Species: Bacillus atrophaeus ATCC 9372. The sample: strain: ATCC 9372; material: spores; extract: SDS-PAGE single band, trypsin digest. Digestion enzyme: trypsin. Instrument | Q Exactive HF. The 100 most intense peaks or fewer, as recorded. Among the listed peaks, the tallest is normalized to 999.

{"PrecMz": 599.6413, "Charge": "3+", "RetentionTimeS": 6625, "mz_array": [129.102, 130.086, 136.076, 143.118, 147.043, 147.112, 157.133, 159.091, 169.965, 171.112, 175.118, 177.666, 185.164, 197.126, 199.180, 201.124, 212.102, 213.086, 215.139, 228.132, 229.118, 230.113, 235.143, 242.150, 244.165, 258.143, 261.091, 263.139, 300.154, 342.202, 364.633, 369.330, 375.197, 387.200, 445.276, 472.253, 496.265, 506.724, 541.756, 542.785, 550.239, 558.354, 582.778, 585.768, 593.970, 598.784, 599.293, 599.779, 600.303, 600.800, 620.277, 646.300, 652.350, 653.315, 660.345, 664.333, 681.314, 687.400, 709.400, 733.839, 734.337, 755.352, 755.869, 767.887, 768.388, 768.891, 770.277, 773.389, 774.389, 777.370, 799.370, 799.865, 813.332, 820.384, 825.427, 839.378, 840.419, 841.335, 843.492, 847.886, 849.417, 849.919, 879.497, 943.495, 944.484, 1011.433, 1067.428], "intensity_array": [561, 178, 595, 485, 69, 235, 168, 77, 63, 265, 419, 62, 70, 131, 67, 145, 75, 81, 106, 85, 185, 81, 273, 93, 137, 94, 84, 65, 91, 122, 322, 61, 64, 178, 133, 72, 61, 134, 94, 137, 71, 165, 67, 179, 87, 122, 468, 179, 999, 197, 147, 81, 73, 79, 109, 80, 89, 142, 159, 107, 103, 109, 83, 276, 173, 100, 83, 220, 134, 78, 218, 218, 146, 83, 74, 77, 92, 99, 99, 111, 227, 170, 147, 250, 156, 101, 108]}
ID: VYTNPDIIGVEIGGALK + a calcium ion in place of two protons (+37.947 Da) (site open) (90%)
Protein's organism: Bacillus atrophaeus | Observed mass: 1795.902 Da
Ions assigned:
129.102 y1-H2O
130.086 y1-NH3
136.076 immonium Y
147.112 y1
228.132 IGG internal
235.143 a2
242.150 GAL internal
263.139 b2
300.154 EIG internal
342.202 VEI internal
445.276 y5
558.354 y6
593.970 prec-NH3+++
660.345 y13++
687.400 y7
767.887 y15++
768.388 y15++ iso1
768.891 y15++ iso2
840.419 y16-H2O++
841.335 b7
843.492 y9
849.417 y16++
849.919 y16++ iso1
1011.433 b9